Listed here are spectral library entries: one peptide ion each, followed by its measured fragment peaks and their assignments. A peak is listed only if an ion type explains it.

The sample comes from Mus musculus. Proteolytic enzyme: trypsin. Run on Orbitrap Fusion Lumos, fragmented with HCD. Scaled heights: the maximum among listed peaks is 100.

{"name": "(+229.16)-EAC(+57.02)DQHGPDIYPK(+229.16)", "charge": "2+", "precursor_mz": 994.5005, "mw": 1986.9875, "mz_array": [213.09,230.17,359.21,376.27,407.17,430.25,473.33,620.26,636.39,705.31,749.47,805.37,833.36,942.43,961.55,970.42,985.49,1018.57,1027.44,1155.63,1239.52,1266.66,1324.61,1352.61,1487.67,1515.67], "intensity_array": [4,46,15,26,5,6,100,19,20,68,15,12,35,27,17,40,8,26,25,9,47,8,7,12,9,14], "annotation": ["internal-PD","cleaved tag","b1+","y1+","internal-HGPD","b2+","y2+","b9++","y3+","b4+","y4+","a5+","b5+","a6+","y6+","b6+","parent-H2O++","y7+","b7+","y8+","b9+","y9-NH3+","a10+","b10+","a11+","b11+"]}
Confidence: 0.99

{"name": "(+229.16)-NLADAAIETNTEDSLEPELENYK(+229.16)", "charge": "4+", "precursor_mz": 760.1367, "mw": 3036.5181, "mz_array": [136.08,199.11,201.12,215.14,216.10,227.10,230.17,243.13,340.19,344.21,376.28,385.21,457.30,469.23,528.34,539.34,561.31,636.36,643.36,653.38,714.40,757.44,764.41,765.40,782.42,785.44,878.48,895.51,898.52,1024.55,1027.56,1104.58,1121.60,1128.61,1250.65], "intensity_array": [5,10,6,50,8,20,14,9,8,5,45,5,9,5,11,31,6,6,50,39,47,8,5,7,26,100,4,15,39,6,27,6,36,8,6], "annotation": ["imm(Y)","internal-EP-CO","internal-SL","internal-IE-CO","internal-TN","internal-EP","cleaved tag","internal-IE","internal-LEP","b1+","y1+","internal-AAIE","b2+","internal-LEPE","b3+","y2+","y7++","y3-NH3+","b4+","y3+","b5+","a6+","y4-H2O+","y4-NH3+","y4+","b6+","y5-NH3+","y5+","b7+","y6+","b8+","y7-NH3+","y7+","b9+","y8+"]}
Confidence: 0.99

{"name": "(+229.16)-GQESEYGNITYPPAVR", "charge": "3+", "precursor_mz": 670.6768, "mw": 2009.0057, "mz_array": [136.08,175.12,215.14,230.17,266.15,268.17,270.17,335.13,365.22,387.26,415.25,425.25,442.28,516.30,522.30,539.33,544.29,613.31,631.32,702.39,732.37,742.36,760.37,803.44,895.43,916.52,923.43,962.44,980.45,1030.57,1066.50,1070.56,1076.49,1077.47,1087.59,1094.49,1290.61], "intensity_array": [59,15,3,13,5,5,9,5,5,4,10,5,19,6,23,75,25,9,19,39,26,6,100,74,9,10,24,4,31,3,12,3,3,4,8,52,6], "annotation": ["imm(Y)","y1+","internal-IT","cleaved tag","internal-PPA","internal-PAV","y5++","internal-YGN","internal-PPAV","a2+","b2+","y4-NH3+","y4+","a3+","y5-NH3+","y5+","b3+","b4-H2O+","b4+","y6+","a5+","b5-H2O+","b5+","y7+","a6+","y8+","b6+","b7-H2O+","b7+","y9+","a8+","y10-NH3+","b8-H2O+","b8-NH3+","y10+","b8+","b10-H2O+"]}
Confidence: 0.99

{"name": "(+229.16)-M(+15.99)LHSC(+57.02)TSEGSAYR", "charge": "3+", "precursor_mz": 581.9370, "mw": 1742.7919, "mz_array": [136.08,175.12,230.17,314.18,348.69,357.69,377.21,426.29,428.70,437.71,490.29,496.25,553.27,560.61,563.35,627.35,650.38,682.32,769.35,852.38,870.40,1030.43,1099.45,1117.46], "intensity_array": [16,26,25,30,12,19,29,60,10,12,35,13,71,13,33,13,11,42,100,12,73,51,13,59], "annotation": ["imm(Y)","y1+","cleaved tag","b3++","b4-H2O++","b4++","b1+","b2-CH4SO+","b5-H2O++","b5++","b2+","y4+","y5+","parent-CH4SO+++","b3-CH4SO+","b3+","b4-CH4SO+","y6+","y7+","y8-H2O+","y8+","y9+","y10-H2O+","y10+"]}
Confidence: 0.99

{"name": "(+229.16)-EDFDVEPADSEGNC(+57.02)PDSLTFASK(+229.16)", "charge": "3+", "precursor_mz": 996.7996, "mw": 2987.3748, "mz_array": [120.08,133.04,213.09,230.17,282.11,284.12,300.12,371.16,376.28,463.31,474.24,500.20,534.34,621.31,681.41,736.34,782.46,835.40,895.55,936.45,964.45,982.58,983.58,1061.50,1194.66,1247.56,1248.57,1249.57,1354.69,1355.69], "intensity_array": [10,9,11,45,8,21,14,7,66,50,32,10,48,8,37,81,39,49,8,17,100,17,19,9,24,14,17,19,7,8], "annotation": ["imm(F)","imm(C(cam))","internal-PD","cleaved tag","internal-PDS-H2O","internal-PAD","internal-PDS","internal-PADS","y1+","y2+","b2+","internal-PADSE","y3+","b3+","y4+","b4+","y5+","b5+","y6+","a6+","b6+","y7+","y7+ isotope","b7+","y9+","b9+","b9+ isotope","y21-NH3++","y10+","y10+ isotope"]}
Confidence: 0.99